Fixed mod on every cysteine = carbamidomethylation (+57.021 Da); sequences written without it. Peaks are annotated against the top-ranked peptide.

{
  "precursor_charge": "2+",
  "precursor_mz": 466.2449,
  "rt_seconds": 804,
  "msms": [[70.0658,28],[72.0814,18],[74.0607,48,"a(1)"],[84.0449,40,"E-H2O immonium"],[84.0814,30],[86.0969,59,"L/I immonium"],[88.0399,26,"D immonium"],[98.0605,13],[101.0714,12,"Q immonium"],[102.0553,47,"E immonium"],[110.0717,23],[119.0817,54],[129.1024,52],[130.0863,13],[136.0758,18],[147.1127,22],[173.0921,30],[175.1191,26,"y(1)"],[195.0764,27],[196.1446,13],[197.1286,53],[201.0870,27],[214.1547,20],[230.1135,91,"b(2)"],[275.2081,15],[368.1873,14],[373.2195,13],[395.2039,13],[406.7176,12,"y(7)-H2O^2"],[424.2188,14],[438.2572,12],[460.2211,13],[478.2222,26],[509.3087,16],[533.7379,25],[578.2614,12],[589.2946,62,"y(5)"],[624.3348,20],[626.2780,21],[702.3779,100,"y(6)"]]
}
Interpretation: TQIDGLER - 90%
Modified residues: none
Elemental formula: C38H66N12O15
Monoisotopic mass: 930.4771 Da
Precursor mass error: -1.9 ppm
Matched intensity: 44%
Species: Nezara viridula
Residues the ladder does not order: T1-Q2, D4-E7

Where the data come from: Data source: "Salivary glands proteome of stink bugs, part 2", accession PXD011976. Sampled organism(s): Nezara viridula. Conditions of this sample: material: salivary glands; sex and stage: mature female; extract: soluble protein extract, trypsin digest. Digestion was done with trypsin. MS/MS acquired on Q Exactive Plus.